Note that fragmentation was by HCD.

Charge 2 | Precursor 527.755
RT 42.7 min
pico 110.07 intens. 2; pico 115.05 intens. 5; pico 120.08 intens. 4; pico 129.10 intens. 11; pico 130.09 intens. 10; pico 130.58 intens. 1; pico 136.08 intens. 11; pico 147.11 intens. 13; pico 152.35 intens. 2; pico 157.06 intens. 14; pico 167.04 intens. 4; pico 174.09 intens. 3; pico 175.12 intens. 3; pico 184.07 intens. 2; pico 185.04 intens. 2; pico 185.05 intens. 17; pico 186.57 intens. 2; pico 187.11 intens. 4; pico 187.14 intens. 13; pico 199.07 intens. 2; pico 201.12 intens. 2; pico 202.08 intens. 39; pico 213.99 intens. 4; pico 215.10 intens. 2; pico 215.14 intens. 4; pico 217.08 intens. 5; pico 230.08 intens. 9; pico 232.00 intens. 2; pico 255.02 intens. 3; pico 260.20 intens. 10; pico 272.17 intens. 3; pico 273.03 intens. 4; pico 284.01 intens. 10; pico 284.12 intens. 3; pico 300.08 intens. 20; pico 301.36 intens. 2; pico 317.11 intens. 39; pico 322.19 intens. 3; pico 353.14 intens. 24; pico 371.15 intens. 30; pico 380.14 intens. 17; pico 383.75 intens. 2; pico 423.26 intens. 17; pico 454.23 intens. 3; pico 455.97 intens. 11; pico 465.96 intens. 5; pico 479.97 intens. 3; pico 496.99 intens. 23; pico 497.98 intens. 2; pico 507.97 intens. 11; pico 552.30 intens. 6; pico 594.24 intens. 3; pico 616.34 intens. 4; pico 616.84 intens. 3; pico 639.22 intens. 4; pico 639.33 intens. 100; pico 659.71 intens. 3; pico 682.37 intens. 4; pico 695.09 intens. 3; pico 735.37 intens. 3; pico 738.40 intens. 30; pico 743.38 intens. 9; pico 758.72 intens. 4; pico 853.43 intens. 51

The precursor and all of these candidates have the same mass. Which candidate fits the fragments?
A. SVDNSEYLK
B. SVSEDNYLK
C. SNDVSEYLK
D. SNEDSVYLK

Option C. Tally of matched b and y ions: 6 for A, 4 for B, 9 for C and 5 for D.

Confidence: 99%
Peak labels:
y(1) +K 147.11
y(2) +L 260.20
y(3) +Y 423.26
y(4) +E 552.30
y(5) +S 639.33
y(6) +V 738.40
y(7) +D 853.43
b(2) +SN 202.08
b(3) +D 317.11
y(1)-H2O 129.10
y(1)-NH3 130.09
b(2)-H2O 184.07
b(2)-NH3 185.05
b(3)-NH3 300.08
a(2) 174.09
internal VS 187.11
internal SE-H2O 199.07
internal DV 215.10
internal SE 217.08
internal ND 230.08
internal SEY 380.14
Y immonium 136.08